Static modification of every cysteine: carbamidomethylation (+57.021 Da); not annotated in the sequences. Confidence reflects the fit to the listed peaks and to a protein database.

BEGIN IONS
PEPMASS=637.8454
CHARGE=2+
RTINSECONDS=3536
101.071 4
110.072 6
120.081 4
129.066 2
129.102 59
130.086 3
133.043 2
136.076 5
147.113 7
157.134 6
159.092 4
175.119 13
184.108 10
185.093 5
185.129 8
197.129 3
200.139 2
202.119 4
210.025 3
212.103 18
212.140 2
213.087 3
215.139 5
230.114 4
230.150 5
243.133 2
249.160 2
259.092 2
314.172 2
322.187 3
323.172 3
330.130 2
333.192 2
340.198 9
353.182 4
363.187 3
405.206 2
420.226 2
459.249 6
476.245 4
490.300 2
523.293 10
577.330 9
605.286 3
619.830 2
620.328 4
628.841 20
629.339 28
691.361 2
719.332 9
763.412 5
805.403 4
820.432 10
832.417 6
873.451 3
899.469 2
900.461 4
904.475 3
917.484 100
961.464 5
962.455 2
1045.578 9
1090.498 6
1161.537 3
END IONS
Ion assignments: y_8 = 917.484, precursor-NH3++ = 629.339, precursor-H2O++ = 628.841, b_2-H2O = 212.103, y_1 = 175.119, y_9++ = 523.293, y_7 = 820.432, b_3-H2O = 340.198, y_5 = 577.330, y_9 = 1045.578, y_8++ = 459.249, int TL = 215.139, y_6 = 763.412, int TK = 230.150, a_2 = 202.119, y_8-NH3 = 900.461, a_1 = 101.071, b_2 = 230.114, immonium W = 159.092, int TL-H2O = 197.129, b_2-NH3 = 213.087, y_8-H2O = 899.469, int TK-H2O = 212.140, y_4 = 490.300
Candidate: QTKPGWSTTLR, 99%
Modifications: none
Chemical formula: C56H91N17O17
Theoretical neutral mass: 1273.6779 Da
Backbone bonds with an ion: 7 of 10
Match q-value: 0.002
Precursor neutral mass: 1273.676 Da

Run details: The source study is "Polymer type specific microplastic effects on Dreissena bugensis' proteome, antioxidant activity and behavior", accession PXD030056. Species sampled: Dreissena rostriformis bugensis. The proteins had been digested by trypsin. The spectra were recorded on Q Exactive HF-X.